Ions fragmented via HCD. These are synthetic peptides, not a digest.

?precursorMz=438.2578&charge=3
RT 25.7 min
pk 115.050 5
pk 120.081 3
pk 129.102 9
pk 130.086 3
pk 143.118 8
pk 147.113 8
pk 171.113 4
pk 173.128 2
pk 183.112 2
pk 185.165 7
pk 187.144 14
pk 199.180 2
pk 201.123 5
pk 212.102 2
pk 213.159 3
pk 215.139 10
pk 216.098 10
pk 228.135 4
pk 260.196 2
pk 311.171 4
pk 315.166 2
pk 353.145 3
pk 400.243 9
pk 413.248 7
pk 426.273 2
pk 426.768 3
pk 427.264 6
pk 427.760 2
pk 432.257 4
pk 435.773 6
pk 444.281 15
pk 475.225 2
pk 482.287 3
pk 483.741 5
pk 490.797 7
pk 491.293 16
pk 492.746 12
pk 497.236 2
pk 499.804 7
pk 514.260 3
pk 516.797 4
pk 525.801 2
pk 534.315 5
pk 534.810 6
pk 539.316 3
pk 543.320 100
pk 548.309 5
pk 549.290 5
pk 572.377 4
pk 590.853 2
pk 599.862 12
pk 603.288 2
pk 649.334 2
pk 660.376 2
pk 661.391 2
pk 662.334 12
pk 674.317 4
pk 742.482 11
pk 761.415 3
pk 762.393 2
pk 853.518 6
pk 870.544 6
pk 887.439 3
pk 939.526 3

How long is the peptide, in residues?
13 amino acid residues.

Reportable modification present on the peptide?
Negative.

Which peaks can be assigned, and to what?
* 147.113 = y1
* 260.196 = y2
* 444.281 = y4
* 572.377 = y5
* 742.482 = y7
* 870.544 = y8
* 435.773 = y8^2
* 499.804 = y9^2
* 543.320 = y10^2
* 599.862 = y11^2
* 400.243 = y11^3
* 115.050 = b2
* 228.135 = b3
* 315.166 = b4
* 129.102 = y1-18
* 130.086 = y1-17
* 426.273 = y4-18
* 853.518 = y8-17
* 426.768 = y8-18^2
* 427.264 = y8-17^2
* 490.797 = y9-18^2
* 491.293 = y9-17^2
* 534.315 = y10-18^2
* 534.810 = y10-17^2
* 590.853 = y11-18^2
* 432.257 = prec-18^3
* 143.118 = internal-GL-28
* 171.113 = internal-GL
* 173.128 = internal-LS-28
* 183.112 = internal-LS-18
* 201.123 = internal-LS
* 216.098 = internal-SQ

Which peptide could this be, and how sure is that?
GGLSQQGLKPSLK
Chance of being right: 0.99